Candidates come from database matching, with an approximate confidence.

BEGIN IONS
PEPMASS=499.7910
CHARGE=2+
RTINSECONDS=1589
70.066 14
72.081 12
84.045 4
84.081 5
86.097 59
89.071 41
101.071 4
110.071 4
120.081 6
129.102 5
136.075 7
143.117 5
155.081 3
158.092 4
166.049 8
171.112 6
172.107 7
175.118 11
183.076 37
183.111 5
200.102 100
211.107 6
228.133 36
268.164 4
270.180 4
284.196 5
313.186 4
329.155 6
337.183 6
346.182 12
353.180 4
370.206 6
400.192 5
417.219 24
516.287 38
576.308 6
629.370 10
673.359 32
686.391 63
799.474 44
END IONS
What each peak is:
m/z 175.12: y1
m/z 346.18: y4
m/z 417.22: y5
m/z 516.29: y6
m/z 629.37: y7
m/z 686.39: y8
m/z 799.47: y9
m/z 200.10: b2
m/z 313.19: b3
m/z 370.21: b4
m/z 158.09: y1-NH3
m/z 329.16: y4-NH3
m/z 400.19: y5-NH3
m/z 183.08: b2-NH3
m/z 353.18: b4-NH3
m/z 172.11: a2
m/z 143.12: int IG-CO
m/z 171.11: int IG
m/z 228.13: int VAG
m/z 270.18: int GIV
m/z 284.20: int IGI
m/z 72.08: imm V
m/z 84.05: imm Q-NH3
m/z 86.10: imm L/I
m/z 101.07: imm Q
Putative peptide: AQIGIVAGGGR (confidence 0.99)
Modified residues: none | Source protein: 60S ribosomal protein L8 (PTTT1_LOCUS7106, A0A8J9X1P9) | Protein's organism: Phaeodactylum tricornutum | Measured neutral mass: 997.567 Da

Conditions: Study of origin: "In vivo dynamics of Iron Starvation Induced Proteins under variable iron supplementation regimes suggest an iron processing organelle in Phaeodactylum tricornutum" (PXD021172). Sample organism: Phaeodactylum tricornutum. Sample details: material: cells. The sample was digested using trypsin. The peptides were measured on Q Exactive Plus.